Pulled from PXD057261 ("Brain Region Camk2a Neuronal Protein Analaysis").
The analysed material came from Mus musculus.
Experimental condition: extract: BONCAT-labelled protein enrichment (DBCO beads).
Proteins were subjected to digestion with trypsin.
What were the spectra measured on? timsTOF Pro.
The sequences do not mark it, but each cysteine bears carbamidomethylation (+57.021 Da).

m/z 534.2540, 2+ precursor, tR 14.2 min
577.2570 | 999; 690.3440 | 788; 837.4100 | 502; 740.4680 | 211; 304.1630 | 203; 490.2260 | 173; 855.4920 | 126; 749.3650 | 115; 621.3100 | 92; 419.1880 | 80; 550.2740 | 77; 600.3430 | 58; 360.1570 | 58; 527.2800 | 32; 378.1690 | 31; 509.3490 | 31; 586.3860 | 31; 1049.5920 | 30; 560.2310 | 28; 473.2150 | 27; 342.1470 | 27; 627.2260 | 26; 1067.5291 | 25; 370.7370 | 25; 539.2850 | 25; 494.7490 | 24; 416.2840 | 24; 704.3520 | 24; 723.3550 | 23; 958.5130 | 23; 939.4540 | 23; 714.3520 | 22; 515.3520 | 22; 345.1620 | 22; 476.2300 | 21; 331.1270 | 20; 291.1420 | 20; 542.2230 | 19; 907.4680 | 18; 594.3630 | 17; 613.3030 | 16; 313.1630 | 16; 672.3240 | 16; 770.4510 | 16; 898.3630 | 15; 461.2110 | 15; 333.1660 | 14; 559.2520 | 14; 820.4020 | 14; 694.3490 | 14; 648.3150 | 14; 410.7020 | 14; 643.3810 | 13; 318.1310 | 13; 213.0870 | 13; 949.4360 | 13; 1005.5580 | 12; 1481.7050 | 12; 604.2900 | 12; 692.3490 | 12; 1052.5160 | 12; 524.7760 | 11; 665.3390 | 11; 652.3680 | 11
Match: ETFLSADER
Confidence: 0.99
Elemental formula: C45H70N12O18
Monoisotopic mass: 1066.4931 Da
Mass error: +0.3 ppm
Matched intensity: 65%
Cleavages seen: 6 of 8
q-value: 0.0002
Protein match: Phosphoinositide 3-kinase regulatory subunit 4 (Pik3r4, Q8VD65)
Location: 334-342
Organism: Mus musculus
Precursor neutral mass: 1066.493 Da
Peak assignments: y(2) 304.1630; y(3) 419.1880; y(4) 490.2260; y(5) 577.2570; y(6) 690.3440; y(7) 837.4100; b(3) 378.1690; y(5)-H2O 559.2520; y(5)-NH3 560.2310; y(6)-H2O 672.3240; y(7)-NH3 2+ 410.7020; b(2)-H2O 213.0870; b(3)-H2O 360.1570